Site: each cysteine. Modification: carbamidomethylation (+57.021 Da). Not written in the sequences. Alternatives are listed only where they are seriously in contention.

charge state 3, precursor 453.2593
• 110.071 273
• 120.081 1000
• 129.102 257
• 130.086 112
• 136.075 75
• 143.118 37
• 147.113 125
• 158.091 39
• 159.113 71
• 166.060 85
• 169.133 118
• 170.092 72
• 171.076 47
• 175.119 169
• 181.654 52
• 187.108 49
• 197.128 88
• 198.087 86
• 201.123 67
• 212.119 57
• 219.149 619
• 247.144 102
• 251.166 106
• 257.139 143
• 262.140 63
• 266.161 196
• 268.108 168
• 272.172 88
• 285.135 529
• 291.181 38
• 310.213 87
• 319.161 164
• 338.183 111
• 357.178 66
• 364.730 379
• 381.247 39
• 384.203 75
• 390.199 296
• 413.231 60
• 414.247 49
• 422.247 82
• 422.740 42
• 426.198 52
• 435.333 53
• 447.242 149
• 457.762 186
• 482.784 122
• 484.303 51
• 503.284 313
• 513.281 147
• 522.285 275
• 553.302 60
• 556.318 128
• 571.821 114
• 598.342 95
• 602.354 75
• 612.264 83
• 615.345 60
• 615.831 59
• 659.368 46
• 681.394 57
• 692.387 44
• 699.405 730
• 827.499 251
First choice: FVFHKPVLAGDK
Estimated confidence: almost certain
Mods: none
Chemical formula: C66H100N16O15
Monoisotopic mass: 1356.7554 Da
Error: +0.5 ppm
Matched intensity: 65%
Source protein: UPF0336 protein Rv0637 (Rv0637, P9WFJ9)
Residues: 91-102
Precursor neutral mass: 1356.756 Da
Residues the ladder does not order: F1-V2
Assigned peaks:
* 110.071 = imm H
* 120.081 = imm F
* 129.102 = y1-H2O
* 130.086 = y1-NH3
* 147.113 = y1
* 169.133 = internal PV-CO
* 197.128 = internal PV
* 219.149 = a2
* 247.144 = b2
* 257.139 = internal FH-CO
* 262.140 = y2
* 266.161 = internal HK
* 285.135 = internal FH
* 310.213 = internal PVL
* 319.161 = y3
* 357.178 = internal LAGD
* 384.203 = internal VFH
* 390.199 = y4
* 413.231 = internal FHK
* 482.784 = y9²⁺
* 503.284 = y5
* 553.302 = internal PVLAGD
* 556.318 = y10²⁺
* 602.354 = y6
* 659.368 = b5
* 681.394 = y7-H2O
* 699.405 = y7
* 827.499 = y8

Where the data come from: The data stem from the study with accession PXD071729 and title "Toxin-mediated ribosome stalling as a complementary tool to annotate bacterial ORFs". The sample was taken from Mycobacterium tuberculosis H37Rv. Proteins were subjected to digestion with trypsin. Instrument of acquisition: Orbitrap Eclipse.